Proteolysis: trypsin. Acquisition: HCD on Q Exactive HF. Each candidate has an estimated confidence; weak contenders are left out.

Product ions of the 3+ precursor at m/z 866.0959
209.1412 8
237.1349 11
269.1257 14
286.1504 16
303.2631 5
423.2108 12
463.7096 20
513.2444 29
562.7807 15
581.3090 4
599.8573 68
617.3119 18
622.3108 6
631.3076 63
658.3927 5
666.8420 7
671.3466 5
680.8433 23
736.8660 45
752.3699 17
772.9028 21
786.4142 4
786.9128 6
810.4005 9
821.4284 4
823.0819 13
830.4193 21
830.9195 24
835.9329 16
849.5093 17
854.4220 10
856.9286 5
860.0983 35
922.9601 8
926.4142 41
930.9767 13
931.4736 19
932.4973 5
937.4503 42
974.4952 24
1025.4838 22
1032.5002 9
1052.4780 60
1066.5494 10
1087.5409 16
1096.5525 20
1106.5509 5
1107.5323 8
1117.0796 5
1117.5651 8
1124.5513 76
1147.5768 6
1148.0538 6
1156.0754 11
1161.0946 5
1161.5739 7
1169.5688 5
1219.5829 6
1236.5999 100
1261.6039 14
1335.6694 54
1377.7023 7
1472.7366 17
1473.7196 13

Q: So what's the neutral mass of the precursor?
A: (m/z − 1.00728) × 3 = 2595.266 Da.

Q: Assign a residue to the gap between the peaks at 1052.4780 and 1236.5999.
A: The distance between the peaks is 184.1219, which fits the residue mass of lysine (K) with propionylation, 184.1212.

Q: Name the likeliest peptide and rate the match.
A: ERHPGSFDVVHVK[Propionyl]DANGNSFATR
Certainty: very likely, 90%

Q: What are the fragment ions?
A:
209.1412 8 internal VH-CO
237.1349 11 internal VH
269.1257 14 b2-NH3
286.1504 16 b2
303.2631 5 ?
423.2108 12 b3
463.7096 20 b8 2+
513.2444 29 b9 2+
562.7807 15 b10 2+
581.3090 4 y5
599.8573 68 ?
617.3119 18 ?
622.3108 6 b11-H2O 2+
631.3076 63 b11 2+
658.3927 5 ?
666.8420 7 ?
671.3466 5 ?
680.8433 23 b12 2+
736.8660 45 y13 2+
752.3699 17 y7
772.9028 21 b13 2+
786.4142 4 ?
786.9128 6 ?
810.4005 9 ?
821.4284 4 ?
823.0819 13 y22 3+
830.4193 21 b14 2+
830.9195 24 b14 2+ M+1
835.9329 16 y15 2+
849.5093 17 ?
854.4220 10 ?
856.9286 5 b15-H2O 2+
860.0983 35 precursor-H2O 3+
922.9601 8 b16 2+
926.4142 41 b8
930.9767 13 ?
931.4736 19 ?
932.4973 5 ?
937.4503 42 y9
974.4952 24 ?
1025.4838 22 b9
1032.5002 9 ?
1052.4780 60 y10
1066.5494 10 ?
1087.5409 16 y20 2+
1096.5525 20 a10
1106.5509 5 b10-H2O
1107.5323 8 b10-NH3
1117.0796 5 ?
1117.5651 8 ?
1124.5513 76 b10
1147.5768 6 ?
1148.0538 6 ?
1156.0754 11 y21 2+
1161.0946 5 ?
1161.5739 7 ?
1169.5688 5 ?
1219.5829 6 y11-NH3
1236.5999 100 y11
1261.6039 14 b11
1335.6694 54 y12
1377.7023 7 ?
1472.7366 17 y13
1473.7196 13 ?